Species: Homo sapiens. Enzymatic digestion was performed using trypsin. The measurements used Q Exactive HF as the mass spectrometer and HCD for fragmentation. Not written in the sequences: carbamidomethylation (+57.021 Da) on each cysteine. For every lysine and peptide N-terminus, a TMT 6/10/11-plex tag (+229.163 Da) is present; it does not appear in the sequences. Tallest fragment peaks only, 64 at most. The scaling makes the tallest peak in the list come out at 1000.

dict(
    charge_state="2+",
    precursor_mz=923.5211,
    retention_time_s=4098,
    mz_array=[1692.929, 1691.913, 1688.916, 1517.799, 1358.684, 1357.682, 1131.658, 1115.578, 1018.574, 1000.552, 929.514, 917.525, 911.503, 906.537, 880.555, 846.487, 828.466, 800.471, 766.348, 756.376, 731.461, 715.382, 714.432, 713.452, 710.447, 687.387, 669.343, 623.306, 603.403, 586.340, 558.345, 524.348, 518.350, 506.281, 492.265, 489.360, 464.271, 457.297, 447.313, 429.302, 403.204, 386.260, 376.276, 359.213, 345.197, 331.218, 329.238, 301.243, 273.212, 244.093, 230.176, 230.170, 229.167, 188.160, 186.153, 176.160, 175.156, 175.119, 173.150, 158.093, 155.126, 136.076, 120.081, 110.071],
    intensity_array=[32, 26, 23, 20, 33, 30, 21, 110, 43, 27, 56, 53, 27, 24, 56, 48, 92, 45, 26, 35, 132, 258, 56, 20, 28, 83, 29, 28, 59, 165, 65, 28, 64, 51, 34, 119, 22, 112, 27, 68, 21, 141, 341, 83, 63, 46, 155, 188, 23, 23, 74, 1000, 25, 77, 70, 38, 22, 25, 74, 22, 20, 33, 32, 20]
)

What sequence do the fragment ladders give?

The neutral mass of the precursor (m/z 923.5211, 2+) is 1845.028 Da.

y ladder (C-terminus first), start = water + proton (19.018):
y1 376.276: +357.258 = K(+229.16)
y2 489.360: +113.084 = L/I
y3 603.403: +114.043 = N
y4 731.461: +128.058 = Q
y5 846.487: +115.026 = D
y6 917.525: +71.038 = A
y7 1018.574: +101.049 = T
y8 1131.658: +113.084 = L/I
y? 1517.799: +386.141 = a stretch that the mass alone does not identify
Remaining mass between the last y ion and MH+: 328.24 = V with the terminal +229.16

Reading from the N-terminal end, the b series starts at a proton (1.007):
b1 329.238: +328.231 = V with the terminal +229.16
b2 386.260: +57.022 = G
b3 457.297: +71.037 = A
b4 586.340: +129.043 = E
b5 715.382: +129.042 = E
b6 828.466: +113.084 = L/I
b7 929.514: +101.048 = T
b8 1000.552: +71.038 = A
b9 1115.578: +115.026 = D
b11 1357.682: +242.104 = a gap that fits N + Q (order open)
MH+ - H2O - last b ion: 470.34 = a gap that fits K(+229.16) + L/I (order open)

Answer: the peptide is VGAEELTADQNLK, with calculated mass 1845.025 Da. Caveat: nothing in these steps tells L from I.

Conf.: high
Assignments:
- 230.170: tag ion
- 244.093: int. DQ
- 301.243: a1
- 329.238: b1
- 376.276: y1
- 386.260: b2
- 429.302: a3
- 457.297: b3
- 489.360: y2
- 558.345: a4
- 586.340: b4
- 603.403: y3
- 687.387: a5
- 713.452: y4-H2O
- 714.432: y4-NH3
- 715.382: b5
- 731.461: y4
- 800.471: a6
- 828.466: b6
- 846.487: y5
- 911.503: b7-H2O
- 917.525: y6
- 929.514: b7
- 1000.552: b8
- 1018.574: y7
- 1115.578: b9
- 1131.658: y8
- 1357.682: b11
- 1358.684: b11 M+1
- 1517.799: y12